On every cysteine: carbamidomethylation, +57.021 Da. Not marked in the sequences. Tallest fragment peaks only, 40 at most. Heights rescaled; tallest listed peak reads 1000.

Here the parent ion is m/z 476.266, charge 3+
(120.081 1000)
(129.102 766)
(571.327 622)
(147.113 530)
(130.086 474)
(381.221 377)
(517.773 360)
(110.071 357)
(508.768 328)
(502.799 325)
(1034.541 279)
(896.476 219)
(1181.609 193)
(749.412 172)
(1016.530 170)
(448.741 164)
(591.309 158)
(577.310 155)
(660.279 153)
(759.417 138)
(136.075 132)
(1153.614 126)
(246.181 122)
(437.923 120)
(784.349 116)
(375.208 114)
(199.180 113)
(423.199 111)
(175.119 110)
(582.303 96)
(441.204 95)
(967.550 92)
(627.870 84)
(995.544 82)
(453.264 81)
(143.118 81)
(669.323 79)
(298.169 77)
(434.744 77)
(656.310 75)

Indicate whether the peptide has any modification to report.
Yes, record deamidation on N1.

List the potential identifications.
N(deam)GLHVRPASTFVK, probability 99%

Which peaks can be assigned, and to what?
147.11 (y1); 246.18 (y2); 453.26 (y8^2+); 502.80 (y9^2+); 571.33 (y10^2+); 381.22 (y10^3+); 627.87 (y11^2+); 437.92 (y12^3+); 423.20 (b4); 1034.54 (b10); 517.77 (b10^2+); 1181.61 (b11); 591.31 (b11^2+); 129.10 (y1-18); 130.09 (y1-17); 1016.53 (b10-18); 508.77 (b10-18^2+); 582.30 (b11-18^2+); 1153.61 (a11); 110.07 (Imm-H); 120.08 (Imm-F)